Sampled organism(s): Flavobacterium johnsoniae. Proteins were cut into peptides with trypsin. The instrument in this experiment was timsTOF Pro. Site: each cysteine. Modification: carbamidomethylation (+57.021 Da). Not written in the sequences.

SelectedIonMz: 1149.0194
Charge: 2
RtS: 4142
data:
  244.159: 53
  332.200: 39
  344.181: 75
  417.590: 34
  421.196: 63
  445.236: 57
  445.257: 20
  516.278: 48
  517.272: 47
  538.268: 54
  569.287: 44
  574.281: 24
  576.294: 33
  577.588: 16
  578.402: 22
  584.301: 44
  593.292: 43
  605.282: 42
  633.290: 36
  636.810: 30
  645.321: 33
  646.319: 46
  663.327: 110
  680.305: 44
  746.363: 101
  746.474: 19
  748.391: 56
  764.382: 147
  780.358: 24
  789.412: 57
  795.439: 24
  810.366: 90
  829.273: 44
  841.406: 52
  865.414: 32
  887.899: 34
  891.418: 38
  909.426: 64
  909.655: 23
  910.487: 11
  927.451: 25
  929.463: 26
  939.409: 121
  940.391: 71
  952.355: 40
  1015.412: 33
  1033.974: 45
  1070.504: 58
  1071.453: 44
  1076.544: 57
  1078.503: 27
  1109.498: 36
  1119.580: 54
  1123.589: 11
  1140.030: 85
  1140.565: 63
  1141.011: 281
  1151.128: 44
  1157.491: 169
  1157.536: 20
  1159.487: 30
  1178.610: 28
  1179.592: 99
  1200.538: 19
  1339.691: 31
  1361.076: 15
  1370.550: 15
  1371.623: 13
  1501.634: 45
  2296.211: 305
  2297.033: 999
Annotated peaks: 810.366: y7 | 939.409: y8 +E | 1157.491: y10 +SM | 1033.974: y18²⁺ | 344.181: b3 +TEL | 445.236: b4 +T | 663.327: b6 +FA | 764.382: b7 +T | 927.451: b8 +Y | 1140.565: b10 +NV | 574.281: b5-H2O | 645.321: b6-H2O | 746.363: b7-H2O | 909.426: b8-H2O | 1140.030: prec-H2O²⁺ | 2297.033: prec
Suggested sequence: TELTFATYNVSMESDNYSPK (strong, 90%)
Monoisotopic mass: 2296.0205 Da
Explained intensity: 46%
Cleavages seen: 9 of 19
Protein match: Endonuclease/Exonuclease/phosphatase family protein (SAMN05444388_104172, A0A1M5MGS0)
Position in protein: 26-45
Order not fixed by the main ion series: T1-E2, F5-A6, N9-V10, S11-M12, S14-K20